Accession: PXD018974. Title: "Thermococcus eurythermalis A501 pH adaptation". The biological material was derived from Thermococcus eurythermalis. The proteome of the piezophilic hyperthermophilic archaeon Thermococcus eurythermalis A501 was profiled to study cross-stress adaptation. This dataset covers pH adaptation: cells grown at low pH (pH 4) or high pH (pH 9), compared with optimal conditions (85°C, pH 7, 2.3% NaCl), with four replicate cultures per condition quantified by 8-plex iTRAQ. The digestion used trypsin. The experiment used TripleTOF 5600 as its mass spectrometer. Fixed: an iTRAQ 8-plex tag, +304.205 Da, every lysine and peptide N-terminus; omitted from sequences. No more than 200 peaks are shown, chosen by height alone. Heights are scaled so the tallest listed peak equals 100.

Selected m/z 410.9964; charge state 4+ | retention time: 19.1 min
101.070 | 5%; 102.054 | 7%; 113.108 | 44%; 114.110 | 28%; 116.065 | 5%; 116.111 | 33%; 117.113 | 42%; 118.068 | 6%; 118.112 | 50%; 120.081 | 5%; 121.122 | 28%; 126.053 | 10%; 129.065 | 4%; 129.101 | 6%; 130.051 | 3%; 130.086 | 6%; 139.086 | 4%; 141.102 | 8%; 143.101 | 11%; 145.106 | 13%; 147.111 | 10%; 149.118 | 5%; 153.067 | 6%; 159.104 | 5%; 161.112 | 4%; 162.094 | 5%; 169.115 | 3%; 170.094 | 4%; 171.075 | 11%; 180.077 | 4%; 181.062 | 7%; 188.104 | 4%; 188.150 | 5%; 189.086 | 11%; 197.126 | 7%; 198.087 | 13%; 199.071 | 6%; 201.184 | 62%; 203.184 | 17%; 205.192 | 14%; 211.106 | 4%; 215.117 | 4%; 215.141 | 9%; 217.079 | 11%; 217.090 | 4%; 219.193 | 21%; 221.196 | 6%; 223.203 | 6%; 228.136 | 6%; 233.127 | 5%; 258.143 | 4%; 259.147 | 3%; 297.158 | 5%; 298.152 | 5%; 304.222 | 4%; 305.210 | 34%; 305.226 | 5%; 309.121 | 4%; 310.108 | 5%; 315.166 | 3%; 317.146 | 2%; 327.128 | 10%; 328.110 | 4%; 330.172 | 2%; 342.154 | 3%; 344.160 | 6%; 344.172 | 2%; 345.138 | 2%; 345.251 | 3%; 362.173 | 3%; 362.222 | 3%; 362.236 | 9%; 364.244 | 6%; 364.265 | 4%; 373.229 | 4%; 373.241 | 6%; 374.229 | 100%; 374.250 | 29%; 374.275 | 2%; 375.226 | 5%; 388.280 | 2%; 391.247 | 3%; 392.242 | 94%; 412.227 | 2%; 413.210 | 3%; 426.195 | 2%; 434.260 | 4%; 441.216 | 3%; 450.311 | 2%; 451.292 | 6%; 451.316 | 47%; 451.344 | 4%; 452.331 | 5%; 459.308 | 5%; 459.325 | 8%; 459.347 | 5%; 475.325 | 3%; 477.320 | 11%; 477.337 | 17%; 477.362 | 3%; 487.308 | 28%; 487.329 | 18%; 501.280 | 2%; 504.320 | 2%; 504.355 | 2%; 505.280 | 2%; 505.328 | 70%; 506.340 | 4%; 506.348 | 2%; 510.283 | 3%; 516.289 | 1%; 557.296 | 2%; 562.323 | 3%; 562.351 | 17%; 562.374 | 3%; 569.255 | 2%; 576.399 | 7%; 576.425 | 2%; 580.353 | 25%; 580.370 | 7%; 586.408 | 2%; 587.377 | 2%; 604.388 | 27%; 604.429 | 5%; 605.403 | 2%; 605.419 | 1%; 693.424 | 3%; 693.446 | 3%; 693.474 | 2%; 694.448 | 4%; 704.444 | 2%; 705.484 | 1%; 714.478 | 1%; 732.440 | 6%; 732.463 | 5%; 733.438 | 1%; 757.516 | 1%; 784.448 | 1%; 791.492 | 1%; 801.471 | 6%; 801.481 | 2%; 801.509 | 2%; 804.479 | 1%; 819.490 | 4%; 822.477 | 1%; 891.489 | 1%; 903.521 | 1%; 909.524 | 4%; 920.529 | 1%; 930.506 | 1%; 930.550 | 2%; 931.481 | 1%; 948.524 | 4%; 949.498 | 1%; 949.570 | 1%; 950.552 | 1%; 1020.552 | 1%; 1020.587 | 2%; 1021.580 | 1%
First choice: SIVQSEIEK
Est. probability: 0.99
Calculated mass: 1639.9606 Da | Precursor error: -2.5 ppm | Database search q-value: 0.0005 | Taxon: Thermococcus eurythermalis | Observed mass: 1639.956 Da | Stretches of unproven order: none
Fragment assignments: 101.070 is imm(Q), 102.054 is imm(E), 113.108 is reporter ion, 114.110 is reporter ion, 116.111 is reporter ion, 117.113 is reporter ion, 118.112 is reporter ion, 121.122 is reporter ion, 297.158 is internal VQS-H2O, 305.210 is intact tag, 315.166 is internal VQS, 327.128 is internal QSE-H2O, 345.138 is internal QSE, 364.244 is a1, 392.242 is b1, 451.316 is y1, 477.337 is a2, 487.308 is b2-H2O, 505.328 is b2, 506.340 is b2 isotope, 510.283 is y6-H2O 2+, 562.351 is y2-H2O, 576.399 is a3, 580.353 is y2, 604.388 is b3, 693.446 is y3, 732.463 is b4, 791.492 is a5, 801.471 is b5-H2O, 804.479 is y4-H2O, 819.490 is b5, 822.477 is y4, 891.489 is y5-H2O, 909.524 is y5, 920.529 is a6, 930.506 is b6-H2O, 931.481 is b6-NH3, 948.524 is b6, 1020.552 is y6-NH3